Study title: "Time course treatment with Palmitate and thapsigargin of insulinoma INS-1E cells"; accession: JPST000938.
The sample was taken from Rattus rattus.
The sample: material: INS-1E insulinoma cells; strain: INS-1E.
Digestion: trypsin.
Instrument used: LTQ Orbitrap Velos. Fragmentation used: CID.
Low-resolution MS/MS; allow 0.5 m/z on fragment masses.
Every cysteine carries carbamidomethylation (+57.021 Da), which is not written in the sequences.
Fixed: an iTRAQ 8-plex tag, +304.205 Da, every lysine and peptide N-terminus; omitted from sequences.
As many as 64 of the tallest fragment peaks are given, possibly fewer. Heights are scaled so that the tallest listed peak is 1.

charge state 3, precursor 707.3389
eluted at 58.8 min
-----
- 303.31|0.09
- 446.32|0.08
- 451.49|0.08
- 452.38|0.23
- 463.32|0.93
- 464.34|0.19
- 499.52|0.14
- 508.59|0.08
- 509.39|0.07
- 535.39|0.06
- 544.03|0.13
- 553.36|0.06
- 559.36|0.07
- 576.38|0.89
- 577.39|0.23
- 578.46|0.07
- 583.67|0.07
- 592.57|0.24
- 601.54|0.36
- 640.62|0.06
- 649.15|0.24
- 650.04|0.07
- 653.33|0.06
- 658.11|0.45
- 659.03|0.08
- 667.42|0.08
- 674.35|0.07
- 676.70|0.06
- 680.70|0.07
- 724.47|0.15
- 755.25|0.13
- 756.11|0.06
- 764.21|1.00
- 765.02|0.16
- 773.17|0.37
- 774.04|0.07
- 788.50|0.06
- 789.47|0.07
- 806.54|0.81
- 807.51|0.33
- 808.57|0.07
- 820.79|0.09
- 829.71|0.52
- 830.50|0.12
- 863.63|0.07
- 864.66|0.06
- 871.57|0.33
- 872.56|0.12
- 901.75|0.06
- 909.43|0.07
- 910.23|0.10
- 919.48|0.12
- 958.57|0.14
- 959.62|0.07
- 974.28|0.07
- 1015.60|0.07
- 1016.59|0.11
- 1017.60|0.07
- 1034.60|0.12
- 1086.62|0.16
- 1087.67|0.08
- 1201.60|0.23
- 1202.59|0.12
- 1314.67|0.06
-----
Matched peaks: y2 (303.31), y3 (463.32), y4 (576.38), y6 (806.54), y7 (919.48), y8 (1034.60), b1 (452.38), b3 (667.42), b4 (724.47), b5 (871.57), b6 (958.57), b7 (1015.60), b8 (1086.62), b8^2 (544.03), b9 (1201.60), b9^2 (601.54), b10 (1314.67), b10^2 (658.11), b12^2 (773.17), b13^2 (829.71), b14^2 (909.43), y3-NH3 (446.32), y4-NH3 (559.36), y6-H2O (788.50), y6-NH3 (789.47), y8-H2O (1016.59), b9-H2O^2 (592.57), b10-H2O^2 (649.15), b12-H2O^2 (764.21), b13-H2O^2 (820.79), y3+i (464.34), y4+i (577.39), y6+i (807.51), b5+i (872.56), b6+i (959.62), b8+i (1087.67), b9+i (1202.59)
Match: M[Oxidation]TNGFSGADLTEICQR 99%
PTMs: oxidation on M1
Observed mass: 2118.995 Da
Order not shown by the fragments: T2-N3, T11-E12, Q15-R16